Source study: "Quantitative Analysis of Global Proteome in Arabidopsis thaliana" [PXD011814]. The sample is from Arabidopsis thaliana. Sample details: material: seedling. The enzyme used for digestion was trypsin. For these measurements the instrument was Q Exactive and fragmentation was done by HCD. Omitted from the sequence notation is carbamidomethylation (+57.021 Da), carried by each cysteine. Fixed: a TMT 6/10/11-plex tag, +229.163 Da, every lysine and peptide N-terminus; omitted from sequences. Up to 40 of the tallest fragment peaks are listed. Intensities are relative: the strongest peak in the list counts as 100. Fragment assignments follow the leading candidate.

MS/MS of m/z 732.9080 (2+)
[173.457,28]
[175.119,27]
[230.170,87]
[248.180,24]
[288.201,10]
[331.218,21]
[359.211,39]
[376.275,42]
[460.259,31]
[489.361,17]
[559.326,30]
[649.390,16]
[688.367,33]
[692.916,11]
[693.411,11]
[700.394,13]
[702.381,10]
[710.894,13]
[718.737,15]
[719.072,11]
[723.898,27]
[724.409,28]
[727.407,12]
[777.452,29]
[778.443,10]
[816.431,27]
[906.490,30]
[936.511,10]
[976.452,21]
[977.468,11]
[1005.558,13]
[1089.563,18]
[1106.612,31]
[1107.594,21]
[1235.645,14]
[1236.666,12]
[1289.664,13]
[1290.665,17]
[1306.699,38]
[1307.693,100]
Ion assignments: 230.170 (intact tag); 331.218 (a(1)); 359.211 (b(1)); 376.275 (y(1)); 460.259 (b(2)); 489.361 (y(2)); 559.326 (b(3)); 649.390 (y(3)); 688.367 (b(4)); 723.898 (parent-H2O 2+); 724.409 (parent-NH3 2+); 777.452 (y(4)); 816.431 (b(5)); 906.490 (y(5)); 976.452 (b(6)); 1005.558 (y(6)); 1089.563 (b(7)); 1106.612 (y(7))
Matches:
1. ETVEQCLK, probability 99%
Modifications: only the fixed ones | Matched intensity: 56% | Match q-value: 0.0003 | Observed mass: 1463.801 Da